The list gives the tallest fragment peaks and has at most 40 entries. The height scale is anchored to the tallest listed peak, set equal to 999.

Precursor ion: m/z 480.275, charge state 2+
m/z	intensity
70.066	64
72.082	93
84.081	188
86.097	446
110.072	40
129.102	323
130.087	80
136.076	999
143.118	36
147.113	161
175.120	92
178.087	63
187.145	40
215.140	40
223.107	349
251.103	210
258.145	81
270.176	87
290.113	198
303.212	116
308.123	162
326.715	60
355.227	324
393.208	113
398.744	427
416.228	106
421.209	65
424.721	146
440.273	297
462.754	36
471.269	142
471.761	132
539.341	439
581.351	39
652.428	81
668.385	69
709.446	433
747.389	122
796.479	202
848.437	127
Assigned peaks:
y1 +K	147.113
y2 +R	303.212
y3 +H	440.273
y4 +V	539.341
y4^2+	270.176
y5 +L	652.428
y5^2+	326.715
y6 +G	709.446
y6^2+	355.227
y7 +S	796.479
y7^2+	398.744
b2 +YS	251.103
b3 +G	308.123
b4 +L	421.209
y1-H2O	129.102
y1-NH3	130.087
b3-H2O	290.113
a2	223.107
parent-H2O^2+	471.269
parent-NH3^2+	471.761
int SGL	258.145
imm. V	72.082
imm. K-NH3	84.081
imm. L/I	86.097
imm. H	110.072
imm. Y	136.076
Ranking:
#1 YSGLVHRK	0.99
Chemical formula: C43H70N14O11; Explained intensity: 85%; Backbone bonds with an ion: 7 of 7; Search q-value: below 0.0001; Protein's organism: Nasonia vitripennis; Neutral mass: 958.535 Da

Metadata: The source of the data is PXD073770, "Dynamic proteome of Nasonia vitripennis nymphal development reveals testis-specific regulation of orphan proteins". Sample source (organism): Nasonia vitripennis. The peptides come from proteins digested with trypsin. Data were collected on Q Exactive HF.